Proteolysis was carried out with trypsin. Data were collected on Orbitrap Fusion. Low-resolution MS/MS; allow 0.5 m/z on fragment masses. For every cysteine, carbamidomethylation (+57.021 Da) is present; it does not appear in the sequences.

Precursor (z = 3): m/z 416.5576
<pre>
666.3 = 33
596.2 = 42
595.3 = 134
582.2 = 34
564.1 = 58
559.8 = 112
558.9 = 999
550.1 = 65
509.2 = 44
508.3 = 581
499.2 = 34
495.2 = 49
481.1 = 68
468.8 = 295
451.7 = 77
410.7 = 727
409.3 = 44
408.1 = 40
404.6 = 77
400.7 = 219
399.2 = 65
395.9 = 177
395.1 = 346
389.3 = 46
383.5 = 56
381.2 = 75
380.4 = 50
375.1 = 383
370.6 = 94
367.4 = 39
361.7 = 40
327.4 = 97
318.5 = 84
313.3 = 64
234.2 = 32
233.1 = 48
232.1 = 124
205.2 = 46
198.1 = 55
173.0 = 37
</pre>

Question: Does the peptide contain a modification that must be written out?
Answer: None to report.

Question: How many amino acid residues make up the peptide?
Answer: It has 11 residues.

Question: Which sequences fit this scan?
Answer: MTIHVASLYGR
Chance of being right: 99%

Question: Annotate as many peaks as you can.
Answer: y10++ at 558.9 | precursor-H2O+++ at 410.7 | y4 or y9++ at 508.3 | y3 at 395.1 | y5 at 595.3 | y2 at 232.1 | b6++ at 327.4 | b7++ at 370.6 | y8++ at 451.7 | a2 at 205.2 | y5 isotope at 596.2 | b5 at 582.2 | y6 at 666.3

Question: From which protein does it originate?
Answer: Imidazoleglycerol-phosphate dehydratase (hisB, A0ABT5USD6), residues 147 to 157.

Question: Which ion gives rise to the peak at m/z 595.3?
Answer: The ion observed at m/z 595.3 is y5. It represents the last 5 residues (SLYGR), charge 1+.

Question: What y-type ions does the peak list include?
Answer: y2, y3, y5, y6, y8 and y10.